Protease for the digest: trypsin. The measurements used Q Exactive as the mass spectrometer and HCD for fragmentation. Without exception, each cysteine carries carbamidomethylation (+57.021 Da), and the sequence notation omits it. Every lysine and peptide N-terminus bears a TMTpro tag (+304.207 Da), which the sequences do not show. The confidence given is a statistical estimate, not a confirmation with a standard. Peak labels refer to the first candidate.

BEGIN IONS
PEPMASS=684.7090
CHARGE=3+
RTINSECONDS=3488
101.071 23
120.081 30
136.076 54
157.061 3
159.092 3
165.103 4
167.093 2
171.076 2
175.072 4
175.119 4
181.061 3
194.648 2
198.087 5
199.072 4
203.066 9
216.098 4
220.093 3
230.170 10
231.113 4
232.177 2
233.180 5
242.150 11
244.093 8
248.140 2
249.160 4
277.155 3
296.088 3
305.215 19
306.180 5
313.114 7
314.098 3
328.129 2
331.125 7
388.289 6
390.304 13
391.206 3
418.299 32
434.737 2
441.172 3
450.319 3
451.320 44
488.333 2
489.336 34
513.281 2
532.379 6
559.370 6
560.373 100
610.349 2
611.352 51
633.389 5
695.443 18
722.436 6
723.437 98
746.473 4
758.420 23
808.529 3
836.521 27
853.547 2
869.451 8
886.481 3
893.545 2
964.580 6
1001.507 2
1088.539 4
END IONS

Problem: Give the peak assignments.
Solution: 451.320 = y1 | 611.352 = y2 | 306.180 = y2++ | 758.420 = y3 | 886.481 = y4 | 1001.507 = y5 | 1088.539 = y6 | 418.299 = b1 | 489.336 = b2 | 560.373 = b3 | 723.437 = b4 | 836.521 = b5 | 964.580 = b6 | 869.451 = y4-NH3 | 390.304 = a1 | 532.379 = a3 | 695.443 = a4 | 808.529 = a5 | 175.072 = SD-CO internal | 198.087 = QS-H2O internal | 203.066 = SD internal | 216.098 = QS internal | 242.150 = LQ internal | 244.093 = DQ internal | 249.160 = YL-CO internal | 277.155 = YL internal | 313.114 = QSD-H2O internal | 331.125 = QSD internal | 101.071 = imm Q | 120.081 = imm F | 136.076 = imm Y | 305.215 = tag ion

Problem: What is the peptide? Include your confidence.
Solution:
* IAAYLQSDQFCK (very high, 99%)

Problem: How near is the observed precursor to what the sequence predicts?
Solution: The calculated m/z is 684.7075, so the error is +2.2 ppm.